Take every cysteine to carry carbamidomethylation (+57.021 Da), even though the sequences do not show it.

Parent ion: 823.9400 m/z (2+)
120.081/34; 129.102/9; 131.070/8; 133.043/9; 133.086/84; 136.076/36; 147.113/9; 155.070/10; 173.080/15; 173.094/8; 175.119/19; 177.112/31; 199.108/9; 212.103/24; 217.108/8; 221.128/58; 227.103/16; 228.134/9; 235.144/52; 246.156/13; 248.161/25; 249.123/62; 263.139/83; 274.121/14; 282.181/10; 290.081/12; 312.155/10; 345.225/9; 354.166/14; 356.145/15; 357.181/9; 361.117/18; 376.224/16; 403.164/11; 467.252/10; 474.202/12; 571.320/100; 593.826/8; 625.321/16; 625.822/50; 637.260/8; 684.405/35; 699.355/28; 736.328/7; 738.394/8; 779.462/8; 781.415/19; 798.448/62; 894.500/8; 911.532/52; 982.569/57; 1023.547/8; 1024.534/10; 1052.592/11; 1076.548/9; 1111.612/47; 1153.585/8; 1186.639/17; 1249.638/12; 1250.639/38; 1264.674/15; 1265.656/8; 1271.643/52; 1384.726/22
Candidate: VYLCEALNLPEVAR, 90%
Modified residues: only the fixed ones; Formula: C73H119N19O22S; Theoretical neutral mass: 1645.8498 Da; Precursor error: +9.5 ppm; Organism: Homo sapiens; Precursor neutral mass: 1645.865 Da; Order not fixed by the main ion series: V1-Y2, P10-E11
Fragment matches: immonium C(cam) at 133.043, immonium Y at 136.076, y1 at 175.119, int PE-28 at 199.108, int PE at 227.103, int LN at 228.134, a2 at 235.144, y2 at 246.156, b2 at 263.139, int LC at 274.121, int CE at 290.081, y3 at 345.225, int CEA at 361.117, b3 at 376.224, int LCE at 403.164, int LCEA at 474.202, y5 at 571.320, y6 at 684.405, b6 at 736.328, y7-17 at 781.415, y7 at 798.448, y8-17 at 894.500, y8 at 911.532, y9 at 982.569, b9 at 1076.548, y10 at 1111.612, y11 at 1271.643, y12 at 1384.726

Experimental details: Sample: Homo sapiens. The spectra were recorded with HCD fragmentation.